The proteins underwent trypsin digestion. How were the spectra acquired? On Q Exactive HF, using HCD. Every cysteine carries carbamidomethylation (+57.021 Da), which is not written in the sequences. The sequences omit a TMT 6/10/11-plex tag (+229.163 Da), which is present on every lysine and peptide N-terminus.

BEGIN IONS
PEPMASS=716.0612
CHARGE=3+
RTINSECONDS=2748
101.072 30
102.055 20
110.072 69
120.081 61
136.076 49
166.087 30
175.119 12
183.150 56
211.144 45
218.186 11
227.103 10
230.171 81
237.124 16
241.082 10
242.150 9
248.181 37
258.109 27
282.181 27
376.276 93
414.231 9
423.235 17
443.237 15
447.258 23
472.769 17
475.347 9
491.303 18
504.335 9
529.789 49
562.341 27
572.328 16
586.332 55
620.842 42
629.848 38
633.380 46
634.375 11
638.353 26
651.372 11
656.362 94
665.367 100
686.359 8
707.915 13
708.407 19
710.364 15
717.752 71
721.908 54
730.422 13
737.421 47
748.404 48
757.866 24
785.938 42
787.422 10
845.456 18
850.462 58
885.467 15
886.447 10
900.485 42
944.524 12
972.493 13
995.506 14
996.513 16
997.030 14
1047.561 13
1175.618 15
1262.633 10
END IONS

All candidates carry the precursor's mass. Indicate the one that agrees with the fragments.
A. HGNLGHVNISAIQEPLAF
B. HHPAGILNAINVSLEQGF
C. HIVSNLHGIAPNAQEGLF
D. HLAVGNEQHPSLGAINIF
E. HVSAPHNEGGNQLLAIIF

Final answer: A, HGNLGHVNISAIQEPLAF.

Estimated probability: 0.99
Explained peaks: 101.07 Q immonium | 102.06 E immonium | 110.07 H immonium | 120.08 F immonium | 166.09 y1+ | 183.15 internal PL-CO | 211.14 internal PL | 227.10 internal EP | 230.17 intact tag | 237.12 y2+ | 242.15 internal IQ | 258.11 internal QE | 282.18 internal PLA | 414.23 b6-H2O++ | 423.24 b6++ | 447.26 y4+ | 472.77 b7++ | 529.79 b8++ | 586.33 b9++ | 620.84 b10-H2O++ | 629.85 b10++ | 651.37 b4+ | 656.36 b11-H2O++ | 665.37 b11++ | 686.36 y6-H2O+ | 708.41 b5+ | 721.91 b12++ | 748.40 y14++ | 785.94 b13++ | 845.46 b6+ | 850.46 b14++ | 944.52 b7+